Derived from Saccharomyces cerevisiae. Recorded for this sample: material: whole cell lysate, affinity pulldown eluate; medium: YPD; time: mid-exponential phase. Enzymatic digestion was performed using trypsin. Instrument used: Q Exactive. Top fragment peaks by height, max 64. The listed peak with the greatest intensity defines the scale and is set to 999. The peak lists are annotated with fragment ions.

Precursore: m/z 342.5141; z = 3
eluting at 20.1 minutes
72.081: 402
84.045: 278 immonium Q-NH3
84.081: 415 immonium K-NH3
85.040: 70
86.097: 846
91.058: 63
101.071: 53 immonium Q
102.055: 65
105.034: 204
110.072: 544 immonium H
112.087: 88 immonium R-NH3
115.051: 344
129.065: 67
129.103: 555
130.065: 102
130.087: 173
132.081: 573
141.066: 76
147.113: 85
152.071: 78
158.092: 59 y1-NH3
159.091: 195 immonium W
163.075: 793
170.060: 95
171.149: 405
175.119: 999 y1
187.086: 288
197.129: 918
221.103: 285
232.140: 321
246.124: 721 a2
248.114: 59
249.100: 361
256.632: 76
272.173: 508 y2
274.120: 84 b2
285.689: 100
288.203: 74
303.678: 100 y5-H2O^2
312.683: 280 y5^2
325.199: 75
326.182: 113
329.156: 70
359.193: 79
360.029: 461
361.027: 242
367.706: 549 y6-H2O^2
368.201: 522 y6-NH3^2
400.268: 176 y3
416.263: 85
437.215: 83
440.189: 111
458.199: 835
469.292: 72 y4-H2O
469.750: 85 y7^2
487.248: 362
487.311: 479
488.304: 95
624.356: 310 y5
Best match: SWQHSKPR
Posterior probability: 99%
Modifications: none; Elemental formula: C45H68N16O12; Calculated mass: 1024.5203 Da; Mass error: +0.2 ppm; Cleavages seen: 6 of 7; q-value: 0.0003; Measured neutral mass: 1024.520 Da; Order not fixed by the main ion series: H4-S5